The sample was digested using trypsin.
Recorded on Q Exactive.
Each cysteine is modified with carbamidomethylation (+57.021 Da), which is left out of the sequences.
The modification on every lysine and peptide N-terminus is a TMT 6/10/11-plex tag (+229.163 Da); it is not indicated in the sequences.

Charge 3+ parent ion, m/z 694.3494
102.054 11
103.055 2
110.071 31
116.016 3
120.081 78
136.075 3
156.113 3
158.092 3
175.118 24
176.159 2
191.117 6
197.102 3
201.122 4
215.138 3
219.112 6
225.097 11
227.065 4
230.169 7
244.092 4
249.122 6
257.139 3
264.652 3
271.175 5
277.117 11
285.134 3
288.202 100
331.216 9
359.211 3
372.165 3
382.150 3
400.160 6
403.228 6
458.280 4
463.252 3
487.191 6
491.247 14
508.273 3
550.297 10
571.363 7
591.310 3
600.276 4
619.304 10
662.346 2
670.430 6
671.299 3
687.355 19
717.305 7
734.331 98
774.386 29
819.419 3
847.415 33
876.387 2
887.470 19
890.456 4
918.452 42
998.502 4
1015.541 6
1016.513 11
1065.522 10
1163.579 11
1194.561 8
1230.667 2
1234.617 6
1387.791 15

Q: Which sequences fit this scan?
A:
1. TCQDLAFELSHFDLR | very high, 99%

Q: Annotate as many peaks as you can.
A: 102.054 imm(E), 110.071 imm(H), 120.081 imm(F), 158.092 y1-NH3, 175.118 y1, 191.117 int AF-CO, 197.102 int SH-CO, 201.122 int LS, 219.112 int AF, 225.097 int SH, 230.169 tag ion, 244.092 int QD, 249.122 int FE-CO, 257.139 int HF-CO, 271.175 y2-NH3, 277.117 int FE, 285.134 int HF, 288.202 y2, 331.216 b1, 372.165 int SHF, 400.160 int HFD, 403.228 y3, 463.252 a2, 487.191 int SHFD, 491.247 b2, 550.297 y4, 591.310 a3, 619.304 b3, 687.355 y5, 717.305 b4-NH3, 734.331 b4, 774.386 y6, 819.419 a5, 847.415 b5, 887.470 y7, 890.456 a6, 918.452 b6, 998.502 y8-H2O, 1016.513 y8, 1065.522 b7, 1163.579 y9, 1194.561 b8, 1234.617 y10

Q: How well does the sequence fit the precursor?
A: The theoretical m/z is 694.3490, which gives an error of +0.6 ppm.

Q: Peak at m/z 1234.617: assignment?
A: That peak, m/z 1234.617, is y10: the last 10 residues (AFELSHFDLR), charge 1+.

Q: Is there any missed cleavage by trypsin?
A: No, none.

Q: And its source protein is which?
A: SH3 domain-containing protein (NEMVEDRAFT_v1g237996, A7RG30), residues 567 to 581.